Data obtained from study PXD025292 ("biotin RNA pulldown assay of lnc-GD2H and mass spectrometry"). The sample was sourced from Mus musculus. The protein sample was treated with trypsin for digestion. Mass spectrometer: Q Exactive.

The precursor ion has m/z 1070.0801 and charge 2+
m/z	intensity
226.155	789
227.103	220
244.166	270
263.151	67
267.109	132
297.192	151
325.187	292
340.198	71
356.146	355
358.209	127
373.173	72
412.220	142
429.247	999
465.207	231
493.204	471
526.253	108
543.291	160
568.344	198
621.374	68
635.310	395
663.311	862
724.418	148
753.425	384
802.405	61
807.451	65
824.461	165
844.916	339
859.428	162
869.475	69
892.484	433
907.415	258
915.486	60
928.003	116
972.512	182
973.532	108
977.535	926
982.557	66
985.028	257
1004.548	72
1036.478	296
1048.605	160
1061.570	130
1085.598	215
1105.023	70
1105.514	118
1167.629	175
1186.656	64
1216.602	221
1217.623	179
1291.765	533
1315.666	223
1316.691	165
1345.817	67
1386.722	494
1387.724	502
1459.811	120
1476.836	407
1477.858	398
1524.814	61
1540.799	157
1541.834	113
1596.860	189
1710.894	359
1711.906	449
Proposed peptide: VAPEEHPVLLTEAPLNPKAN
Estimated confidence: 99%
Mods: none
Mass error: +4.0 ppm
Matched intensity: 54%
Bonds covered: 11 of 19
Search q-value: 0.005
Identified fragments: 297.192 int(PKA); 325.187 int(PLN); 340.198 int(NPK); 356.146 int(PEE); 412.220 y4-NH3; 429.247 y4; 493.204 int(PEEH); 526.253 b5; 543.291 y5; 621.374 int(PLNPKA); 635.310 a6; 663.311 b6; 753.425 y7; 807.451 y15++; 824.461 y8; 859.428 b8; 972.512 b9; 985.028 y18++; 1061.570 precursor-NH3++; 1085.598 b10; 1167.629 y11; 1186.656 b11; 1315.666 b12; 1386.722 b13; 1387.724 b13 isotope; 1459.811 y14-NH3; 1476.836 y14; 1596.860 b15; 1710.894 b16; 1711.906 b16 isotope